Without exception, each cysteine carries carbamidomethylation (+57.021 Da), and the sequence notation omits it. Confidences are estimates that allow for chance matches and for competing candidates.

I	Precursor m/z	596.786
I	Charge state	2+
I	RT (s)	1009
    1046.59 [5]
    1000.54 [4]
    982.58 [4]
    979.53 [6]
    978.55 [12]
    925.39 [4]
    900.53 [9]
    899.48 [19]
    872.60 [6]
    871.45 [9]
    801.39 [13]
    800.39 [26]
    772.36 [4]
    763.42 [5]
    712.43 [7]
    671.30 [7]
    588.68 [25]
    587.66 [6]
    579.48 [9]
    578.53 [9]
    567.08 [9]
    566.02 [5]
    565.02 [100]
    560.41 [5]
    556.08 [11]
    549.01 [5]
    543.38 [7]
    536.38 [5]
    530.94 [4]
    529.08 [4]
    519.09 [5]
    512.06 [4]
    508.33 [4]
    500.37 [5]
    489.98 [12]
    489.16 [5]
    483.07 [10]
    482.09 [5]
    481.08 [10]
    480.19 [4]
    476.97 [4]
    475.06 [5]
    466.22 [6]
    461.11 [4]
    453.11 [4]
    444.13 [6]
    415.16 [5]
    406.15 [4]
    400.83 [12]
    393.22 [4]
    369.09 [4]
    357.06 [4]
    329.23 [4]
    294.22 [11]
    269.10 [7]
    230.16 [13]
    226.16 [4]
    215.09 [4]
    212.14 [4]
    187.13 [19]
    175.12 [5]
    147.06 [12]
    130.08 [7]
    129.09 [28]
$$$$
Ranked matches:
1. REEQQEVM[Oxidation]K (99%)
PTMs: oxidation on M8
Formula: C47H81N15O19S
Explained intensity: 30%
Taxon: Trypanosoma brucei
Observed mass: 1191.557 Da
Order taken from the database: R1-E3
Marked peaks: 129.09 (y1-H2O or a1), 147.06 (y1), 269.10 (b2-NH3), 294.22 (y2), 393.22 (y3), 400.83 (b6++), 415.16 (b3), 543.38 (b4), 671.30 (b5), 772.36 (a6), 800.39 (b6), 801.39 (b6 M+1), 871.45 (a7), 899.48 (b7), 900.53 (b7 M+1), 1046.59 (b8)

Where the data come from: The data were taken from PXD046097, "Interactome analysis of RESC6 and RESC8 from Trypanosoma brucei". Species of origin: Trypanosoma brucei. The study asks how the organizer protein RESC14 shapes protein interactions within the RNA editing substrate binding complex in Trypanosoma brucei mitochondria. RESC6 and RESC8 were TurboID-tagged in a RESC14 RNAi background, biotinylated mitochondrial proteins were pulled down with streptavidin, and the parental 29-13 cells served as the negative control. Digestion: trypsin. Peptides were fragmented with HCD and the spectra were recorded on Orbitrap Fusion Lumos. The fragment scans are low resolution (about ±0.5 m/z).